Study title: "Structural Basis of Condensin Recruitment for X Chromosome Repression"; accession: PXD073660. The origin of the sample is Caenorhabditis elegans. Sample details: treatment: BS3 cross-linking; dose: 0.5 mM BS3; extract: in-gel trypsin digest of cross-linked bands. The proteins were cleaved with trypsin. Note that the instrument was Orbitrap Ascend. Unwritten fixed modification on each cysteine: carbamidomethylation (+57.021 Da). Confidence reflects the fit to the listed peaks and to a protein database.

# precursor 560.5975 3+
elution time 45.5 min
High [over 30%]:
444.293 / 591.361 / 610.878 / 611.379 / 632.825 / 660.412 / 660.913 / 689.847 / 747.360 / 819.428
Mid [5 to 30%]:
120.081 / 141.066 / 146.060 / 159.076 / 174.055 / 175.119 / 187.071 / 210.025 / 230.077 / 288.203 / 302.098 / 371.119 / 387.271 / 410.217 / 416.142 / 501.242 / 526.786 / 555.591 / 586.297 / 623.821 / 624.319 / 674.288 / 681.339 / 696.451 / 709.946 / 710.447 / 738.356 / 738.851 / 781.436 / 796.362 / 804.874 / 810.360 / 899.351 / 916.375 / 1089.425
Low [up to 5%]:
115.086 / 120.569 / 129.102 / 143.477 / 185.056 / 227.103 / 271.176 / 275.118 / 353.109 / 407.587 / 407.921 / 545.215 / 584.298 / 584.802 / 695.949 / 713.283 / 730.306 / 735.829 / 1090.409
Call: ADDNPDRDW(+3.99)FGVIR (confidence 90%)
Modifications: oxidation to kynurenine on W9
Mass error: +0.4 ppm
Matched intensity: 54%
Bonds covered: 12 of 13
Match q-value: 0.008
Species: Caenorhabditis elegans
Precursor neutral mass: 1678.771 Da
Residues the ladder does not order: R7-D8
Interpreted peaks: 120.081: F immonium | 159.076: a2 | 175.119: y1 | 187.071: b2 | 230.077: internal-DN | 271.176: y2-NH3 | 288.203: y2 | 302.098: b3 | 387.271: y3 | 416.142: b4 | 444.293: y4 | 526.786: y8²⁺ | 545.215: b9²⁺ | 584.298: y9²⁺ | 584.802: y9²⁺ M+1 | 591.361: y5 | 623.821: y10-H2O²⁺ | 624.319: y10-H2O²⁺ M+1 | 632.825: y10²⁺ | 674.288: internal-PDRDW(+3.99) | 681.339: y11-NH3²⁺ | 689.847: y11²⁺ | 738.356: y12-H2O²⁺ | 738.851: y12-NH3²⁺ | 747.360: y12²⁺ | 781.436: y6 | 796.362: y13-NH3²⁺ | 804.874: y13²⁺ | 899.351: b8 | 1089.425: b9